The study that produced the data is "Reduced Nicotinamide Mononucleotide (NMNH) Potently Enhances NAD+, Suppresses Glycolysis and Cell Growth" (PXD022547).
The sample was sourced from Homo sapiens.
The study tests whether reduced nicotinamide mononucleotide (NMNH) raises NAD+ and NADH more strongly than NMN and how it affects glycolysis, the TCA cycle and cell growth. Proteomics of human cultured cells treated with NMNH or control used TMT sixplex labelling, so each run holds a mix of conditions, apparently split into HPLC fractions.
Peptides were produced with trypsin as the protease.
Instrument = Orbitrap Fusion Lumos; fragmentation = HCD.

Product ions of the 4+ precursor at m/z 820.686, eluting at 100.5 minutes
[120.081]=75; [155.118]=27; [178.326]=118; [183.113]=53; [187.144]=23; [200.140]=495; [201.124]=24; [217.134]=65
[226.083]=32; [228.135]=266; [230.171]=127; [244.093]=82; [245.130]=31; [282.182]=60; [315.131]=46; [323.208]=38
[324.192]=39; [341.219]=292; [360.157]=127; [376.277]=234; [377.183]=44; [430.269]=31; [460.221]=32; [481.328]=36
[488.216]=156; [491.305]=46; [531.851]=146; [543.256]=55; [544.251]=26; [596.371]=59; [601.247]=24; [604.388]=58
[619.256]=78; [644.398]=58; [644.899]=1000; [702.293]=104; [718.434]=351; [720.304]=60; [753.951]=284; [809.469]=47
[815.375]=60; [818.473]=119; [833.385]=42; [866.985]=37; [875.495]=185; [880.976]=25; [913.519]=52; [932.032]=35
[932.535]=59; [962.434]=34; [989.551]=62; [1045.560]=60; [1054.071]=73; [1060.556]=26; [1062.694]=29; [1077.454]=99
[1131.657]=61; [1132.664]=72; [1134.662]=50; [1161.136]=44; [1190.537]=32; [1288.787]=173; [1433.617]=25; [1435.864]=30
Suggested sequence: NLIPFDQMTIEDLNEAFPETK[TMT6plex]LDK[TMT6plex] - 99%
Mods: a TMT 6/10/11-plex tag on K21 and a TMT 6/10/11-plex tag on K24 | Calculated mass: 3278.7150 Da | Share of listed intensity explained: 81% | Cleavages seen: 17 of 23 | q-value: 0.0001 | Protein's organism: Homo sapiens | Residues whose order the peaks leave open: N1-L2, P4-M8, T9-I10
Assignments: 120.081 imm(F), 200.140 a(2), 217.134 internal PF-CO, 228.135 b(2), 230.171 whole tag, 244.093 internal DQ, 245.130 internal PF, 315.131 internal NEA, 323.208 b(3)-H2O, 324.192 b(3)-NH3, 341.219 b(3), 360.157 internal PFD, 376.277 y(1), 430.269 y(7) 3+, 481.328 y(4) 2+, 488.216 internal PFDQ, 491.305 y(2), 531.851 y(5) 2+, 596.371 y(6) 2+, 604.388 y(3), 619.256 internal PFDQM, 644.899 y(7) 2+, 718.434 y(8) 2+, 720.304 internal PFDQMT, 753.951 y(9) 2+, 809.469 y(10)-H2O 2+, 818.473 y(10) 2+, 866.985 y(11)-NH3 2+, 875.495 y(11) 2+, 913.519 internal PETK[TMT6plex]LD, 932.032 y(12) 2+, 932.535 y(12) 2+ M+1, 989.551 y(13) 2+, 1045.560 y(14)-NH3 2+, 1054.071 y(14) 2+, 1062.694 y(5), 1161.136 y(16) 2+, 1288.787 y(7), 1435.864 y(8)